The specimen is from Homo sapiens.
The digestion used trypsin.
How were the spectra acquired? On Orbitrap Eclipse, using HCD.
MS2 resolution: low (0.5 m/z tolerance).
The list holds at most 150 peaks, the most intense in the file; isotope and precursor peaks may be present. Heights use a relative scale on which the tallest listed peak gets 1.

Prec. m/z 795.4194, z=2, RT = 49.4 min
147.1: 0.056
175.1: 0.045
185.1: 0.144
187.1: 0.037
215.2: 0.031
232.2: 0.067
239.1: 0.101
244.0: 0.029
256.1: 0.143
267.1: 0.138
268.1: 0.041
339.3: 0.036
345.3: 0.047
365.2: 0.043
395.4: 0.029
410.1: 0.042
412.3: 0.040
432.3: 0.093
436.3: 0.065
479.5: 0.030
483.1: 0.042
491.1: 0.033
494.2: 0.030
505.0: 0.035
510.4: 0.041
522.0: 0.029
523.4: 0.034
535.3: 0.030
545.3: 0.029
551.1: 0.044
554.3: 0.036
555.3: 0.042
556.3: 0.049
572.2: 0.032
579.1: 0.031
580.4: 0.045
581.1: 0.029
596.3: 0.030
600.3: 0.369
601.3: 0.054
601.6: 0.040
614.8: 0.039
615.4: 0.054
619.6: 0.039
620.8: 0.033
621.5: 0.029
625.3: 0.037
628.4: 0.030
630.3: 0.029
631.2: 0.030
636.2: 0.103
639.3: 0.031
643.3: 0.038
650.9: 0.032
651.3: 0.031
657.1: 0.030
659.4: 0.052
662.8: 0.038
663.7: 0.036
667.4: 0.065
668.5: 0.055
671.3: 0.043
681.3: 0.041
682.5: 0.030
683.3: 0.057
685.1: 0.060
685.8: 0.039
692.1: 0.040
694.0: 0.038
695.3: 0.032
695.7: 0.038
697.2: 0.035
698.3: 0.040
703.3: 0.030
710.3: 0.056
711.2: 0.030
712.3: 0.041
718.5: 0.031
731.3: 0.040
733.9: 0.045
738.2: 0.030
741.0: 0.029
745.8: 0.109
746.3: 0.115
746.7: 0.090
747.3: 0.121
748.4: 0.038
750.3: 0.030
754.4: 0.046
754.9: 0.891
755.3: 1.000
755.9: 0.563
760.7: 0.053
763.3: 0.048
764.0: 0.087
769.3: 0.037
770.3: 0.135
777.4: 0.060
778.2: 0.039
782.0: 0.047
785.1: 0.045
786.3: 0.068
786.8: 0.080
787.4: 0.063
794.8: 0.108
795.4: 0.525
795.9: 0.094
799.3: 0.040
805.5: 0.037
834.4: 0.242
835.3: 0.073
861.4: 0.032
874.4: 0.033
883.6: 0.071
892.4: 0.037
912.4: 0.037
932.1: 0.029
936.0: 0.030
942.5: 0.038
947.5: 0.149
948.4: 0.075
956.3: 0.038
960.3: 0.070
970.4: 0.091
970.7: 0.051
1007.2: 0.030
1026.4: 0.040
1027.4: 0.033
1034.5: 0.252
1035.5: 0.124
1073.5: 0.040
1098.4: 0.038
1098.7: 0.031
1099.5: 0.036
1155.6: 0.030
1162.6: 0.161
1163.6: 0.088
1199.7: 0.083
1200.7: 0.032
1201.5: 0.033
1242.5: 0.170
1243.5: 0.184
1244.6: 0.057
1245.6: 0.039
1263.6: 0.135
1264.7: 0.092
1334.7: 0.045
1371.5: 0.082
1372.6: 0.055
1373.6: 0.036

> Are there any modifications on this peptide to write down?
Yes, it carries oxidation on M10.

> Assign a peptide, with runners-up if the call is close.
LAAATQSLSM[Oxidation]PASLGR
Conf.: 99%

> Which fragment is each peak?
175.1 is y1, 185.1 is b2, 232.2 is y2, 239.1 is b3-NH3, 256.1 is b3, 345.3 is y3, 410.1 is b5-H2O, 432.3 is y4, 556.3 is b6, 600.3 is y6, 601.3 is y6 13C, 625.3 is b7-H2O, 643.3 is b7, 747.3 is y7, 748.4 is y7 13C, 834.4 is y8, 835.3 is y8 13C, 947.5 is y9, 948.4 is y9 13C, 1034.5 is y10, 1035.5 is y10 13C, 1162.6 is y11, 1163.6 is y11 13C, 1263.6 is y12, 1264.7 is y12 13C, 1334.7 is y13

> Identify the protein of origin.
Matrin-3 (MATR3, P43243), residues 29 to 44.

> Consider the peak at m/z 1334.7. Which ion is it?
m/z 1334.7 corresponds to y13, i.e. the last 13 residues (ATQSLSMPASLGR), charge 1+.